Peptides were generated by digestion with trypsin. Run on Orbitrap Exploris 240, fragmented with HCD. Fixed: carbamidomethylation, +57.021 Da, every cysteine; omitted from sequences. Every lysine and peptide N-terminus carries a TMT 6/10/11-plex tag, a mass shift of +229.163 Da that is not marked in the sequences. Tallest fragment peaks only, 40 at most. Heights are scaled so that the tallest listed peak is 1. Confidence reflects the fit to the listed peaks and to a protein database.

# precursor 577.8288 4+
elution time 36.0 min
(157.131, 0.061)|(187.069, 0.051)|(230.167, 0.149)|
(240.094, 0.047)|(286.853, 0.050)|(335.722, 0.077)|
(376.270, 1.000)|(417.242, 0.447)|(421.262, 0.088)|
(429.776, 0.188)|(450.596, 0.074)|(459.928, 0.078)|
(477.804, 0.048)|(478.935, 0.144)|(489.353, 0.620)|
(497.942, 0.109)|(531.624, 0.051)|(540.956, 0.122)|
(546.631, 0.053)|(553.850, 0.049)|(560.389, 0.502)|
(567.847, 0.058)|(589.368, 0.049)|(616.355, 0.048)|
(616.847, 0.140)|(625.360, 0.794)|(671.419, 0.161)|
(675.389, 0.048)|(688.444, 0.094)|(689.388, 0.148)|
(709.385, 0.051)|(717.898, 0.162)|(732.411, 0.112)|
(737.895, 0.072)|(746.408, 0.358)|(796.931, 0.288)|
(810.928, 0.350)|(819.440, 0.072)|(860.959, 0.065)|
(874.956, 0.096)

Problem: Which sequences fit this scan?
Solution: KRDIYDQGGEQAIK (almost certain)

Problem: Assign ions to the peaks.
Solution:
376.270: y1
625.360: b6^2
489.353: y2
560.389: y3
417.242: b6^3
746.408: b9^2
810.928: b10^2
429.776: b3^2
717.898: b8^2
671.419: y4-NH3
230.167: cleaved tag
689.388: b7^2
478.935: b8^3
616.847: b6-NH3^2
540.956: b10^3
497.942: b9^3
874.956: b11^2
688.444: y4
421.262: b3-NH3^2
459.928: b7^3
737.895: b9-NH3^2
567.847: b5^2
187.069: int. GE
709.385: b8-NH3^2
286.853: b3^3
477.804: b4-NH3^2
616.355: b6-H2O^2

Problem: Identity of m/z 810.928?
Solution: m/z 810.928 is labelled b10^2, which refers to the first 10 residues (KRDIYDQGGE), charge 2+.

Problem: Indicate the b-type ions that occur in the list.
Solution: b3, b5, b6, b7, b8, b9, b10 and b11.

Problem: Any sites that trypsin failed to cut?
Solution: The enzyme failed to cut after K1 and R2, giving a count of 2.